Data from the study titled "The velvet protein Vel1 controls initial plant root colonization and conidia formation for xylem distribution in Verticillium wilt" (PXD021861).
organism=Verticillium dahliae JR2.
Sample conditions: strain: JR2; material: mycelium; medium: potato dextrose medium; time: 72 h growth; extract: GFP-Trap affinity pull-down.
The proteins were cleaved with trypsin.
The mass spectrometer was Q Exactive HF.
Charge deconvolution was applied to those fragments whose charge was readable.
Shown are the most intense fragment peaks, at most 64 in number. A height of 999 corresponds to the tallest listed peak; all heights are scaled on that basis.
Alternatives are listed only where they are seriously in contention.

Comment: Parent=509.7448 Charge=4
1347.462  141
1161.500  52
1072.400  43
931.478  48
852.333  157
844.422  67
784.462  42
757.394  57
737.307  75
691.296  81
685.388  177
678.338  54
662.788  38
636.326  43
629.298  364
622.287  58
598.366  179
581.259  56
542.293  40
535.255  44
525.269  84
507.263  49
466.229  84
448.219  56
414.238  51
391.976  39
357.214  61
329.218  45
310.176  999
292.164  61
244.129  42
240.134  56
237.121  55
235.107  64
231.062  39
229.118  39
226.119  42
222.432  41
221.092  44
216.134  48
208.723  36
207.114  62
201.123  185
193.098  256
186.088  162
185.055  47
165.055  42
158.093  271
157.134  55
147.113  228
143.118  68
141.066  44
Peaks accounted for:
y1 147.113
a2 158.093
b2 186.088
int GY-CO 193.098
int DI-CO 201.123
int SK 216.134
int GY 221.092
int DI 229.118
int DD 231.062
int KD 244.129
y2-H2O 292.164
y2 310.176
int IKD 357.214
int KDIG 414.238
int KGFD 448.219
y8 2+ 466.229
b5-NH3 525.269
b5 542.293
y10 2+ 581.259
y5 629.298
y11 2+ 662.788
y12 2+ 691.296
y6 757.394
y7 844.422
y10 1161.500
Best candidate: NAIKDIGYDDSSKGFDYK
P(correct): 0.99
Alternatives: none in contention
Molecular formula: C90H134N22O32; Calculated monoisotopic mass: 2034.9535 Da; Intensity explained: 66%; Bond coverage: 11 of 17; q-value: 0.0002; Measured neutral mass: 2034.950 Da; Residues whose order the peaks leave open: N1-A2, I3-D5, G14-D16